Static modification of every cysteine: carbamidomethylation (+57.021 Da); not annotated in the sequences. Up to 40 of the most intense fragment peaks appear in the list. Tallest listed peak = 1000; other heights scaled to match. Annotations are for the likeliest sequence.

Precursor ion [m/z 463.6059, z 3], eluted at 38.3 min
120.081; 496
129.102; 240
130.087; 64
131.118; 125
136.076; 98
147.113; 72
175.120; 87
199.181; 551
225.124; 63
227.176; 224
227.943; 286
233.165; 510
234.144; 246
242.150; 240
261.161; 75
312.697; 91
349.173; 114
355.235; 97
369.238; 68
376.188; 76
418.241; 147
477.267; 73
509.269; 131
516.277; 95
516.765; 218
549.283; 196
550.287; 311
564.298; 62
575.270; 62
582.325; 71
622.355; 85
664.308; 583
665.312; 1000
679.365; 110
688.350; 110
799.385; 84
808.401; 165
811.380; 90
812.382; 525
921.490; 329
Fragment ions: y(1) +K 147.113 | y(2) +S 234.144 | y(3) +N[+0.9840] 349.173 | y(4) +K 477.267 | y(6) +TT 679.365 | y(7) +E 808.401 | y(8) +L 921.490 | b(2) +LL 227.176 | y(1)-H2O 129.102 | y(1)-NH3 130.087 | y(9)-H2O++ 516.277 | y(9)-NH3++ 516.765 | a(2) 199.181 | internal LLQ 355.235
What it could be:
- LLLQLETTKN[+0.9840]SK (near certain)
Chemical formula: C61H109N15O21 | Precursor error: +2.6 ppm | Source protein: Dynactin subunit 2 (Dctn2, A0AAX6RJY0) | Residues: 193-204 | Organism: Heterocephalus glaber | Stretches of unproven order: L3-Q4

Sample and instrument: The study's record names Mus musculus and Heterocephalus glaber. The sample: extract: in-gel tryptic digest. Protein digestion was performed with trypsin. The mass spectrometer used was Orbitrap Exploris 480, with HCD as the fragmentation method.